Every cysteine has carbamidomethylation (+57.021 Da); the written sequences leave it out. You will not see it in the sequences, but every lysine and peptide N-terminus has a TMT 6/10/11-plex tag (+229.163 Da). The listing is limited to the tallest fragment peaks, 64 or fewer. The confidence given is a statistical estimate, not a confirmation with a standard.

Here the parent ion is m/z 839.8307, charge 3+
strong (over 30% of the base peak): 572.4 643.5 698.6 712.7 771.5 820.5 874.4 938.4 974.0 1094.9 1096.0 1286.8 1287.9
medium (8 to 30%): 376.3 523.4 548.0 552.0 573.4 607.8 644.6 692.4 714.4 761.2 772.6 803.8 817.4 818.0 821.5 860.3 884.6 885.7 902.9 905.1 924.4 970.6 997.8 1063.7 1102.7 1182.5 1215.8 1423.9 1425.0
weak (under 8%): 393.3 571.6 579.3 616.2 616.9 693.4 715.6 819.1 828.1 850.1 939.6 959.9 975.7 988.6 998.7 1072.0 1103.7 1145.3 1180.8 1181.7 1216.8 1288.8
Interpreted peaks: {"376.3": "y1", "393.3": "b1", "523.4": "b7++", "548.0": "y9++", "552.0": "b8++", "572.4": "y3", "573.4": "y3 iso1", "579.3": "b2", "643.5": "y4", "644.6": "y4 iso1", "692.4": "b3", "693.4": "b3 iso1", "712.7": "b11++", "714.4": "y5", "715.6": "y5 iso1", "761.2": "b12++", "771.5": "y6", "772.6": "y6 iso1", "817.4": "b13++", "820.5": "b4", "821.5": "b4 iso1", "874.4": "b14++", "884.6": "y7", "885.7": "y7 iso1", "902.9": "b15++", "938.4": "b16++", "970.6": "b6-H2O or y18++", "974.0": "b17++", "988.6": "b6", "997.8": "y8", "998.7": "y8 iso1", "1094.9": "y9", "1096.0": "y9 iso1", "1102.7": "b8", "1103.7": "b8 iso1", "1215.8": "b9", "1216.8": "b9 iso1", "1286.8": "b10", "1423.9": "b11", "1425.0": "b11 iso1"}
Shortlist:
1. YWIQPAGGLAHPLLGAAPVK | 99%
Modified residues: only the fixed ones | Monoisotopic mass: 2516.4673 Da | Explained intensity: 80% | Cleavages seen: 17 of 19 | Protein: Narbonolide/10-deoxymethynolide synthase PikA1 (PAPYR_8948, A0ABQ8U9J5) | Species: Paratrimastix pyriformis | Neutral mass: 2516.470 Da | Order not fixed by the main ion series: P5-A6, P18-V19

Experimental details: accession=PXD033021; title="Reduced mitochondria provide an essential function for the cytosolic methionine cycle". The origin of the sample is Paratrimastix pyriformis. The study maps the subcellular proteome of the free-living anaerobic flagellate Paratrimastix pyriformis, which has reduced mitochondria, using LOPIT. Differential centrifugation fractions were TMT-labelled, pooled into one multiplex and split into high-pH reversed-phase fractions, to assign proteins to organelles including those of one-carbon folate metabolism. Conditions of this sample: material: cells; tmt channels: differential centrifugation subcellular fractions (LOPIT). The protease used was trypsin. MS/MS on Orbitrap Fusion, fragmentation by CID. Fragment masses are of low resolution, good to about 0.5 m/z.